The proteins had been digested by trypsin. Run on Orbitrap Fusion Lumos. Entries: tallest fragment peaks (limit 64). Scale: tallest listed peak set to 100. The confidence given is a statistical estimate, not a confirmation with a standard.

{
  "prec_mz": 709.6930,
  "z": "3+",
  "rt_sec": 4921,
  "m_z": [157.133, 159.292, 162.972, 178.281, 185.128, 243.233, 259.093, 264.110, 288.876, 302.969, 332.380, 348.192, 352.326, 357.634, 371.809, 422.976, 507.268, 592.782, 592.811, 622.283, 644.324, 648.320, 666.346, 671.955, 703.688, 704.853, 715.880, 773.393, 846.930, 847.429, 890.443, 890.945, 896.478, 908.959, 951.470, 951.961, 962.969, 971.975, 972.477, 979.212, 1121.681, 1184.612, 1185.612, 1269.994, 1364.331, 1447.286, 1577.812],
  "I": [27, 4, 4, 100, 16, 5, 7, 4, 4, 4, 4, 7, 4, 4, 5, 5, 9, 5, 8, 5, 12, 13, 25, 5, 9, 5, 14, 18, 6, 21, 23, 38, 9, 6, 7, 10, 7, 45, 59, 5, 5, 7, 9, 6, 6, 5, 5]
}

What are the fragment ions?
507.268 [y4], 644.324 [y5 +H], 1184.612 [y10], 592.811 [y10++], 666.346 [y11++ +F], 715.880 [y12++ +V], 773.393 [y13++ +D], 846.930 [y14++ +F], 890.443 [y15++ +S], 971.975 [y16++ +Y], 648.320 [y16+++], 185.128 [b2 +AI], 348.192 [b3 +Y], 962.969 [y16-H2O++], 157.133 [a2], 703.688 [parent-H2O+++], 890.945 [y15++ isotope], 972.477 [y16++ isotope], 1185.612 [y10 isotope]

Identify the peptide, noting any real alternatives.
AIYSFDVFGLQEIHAFNR, 99%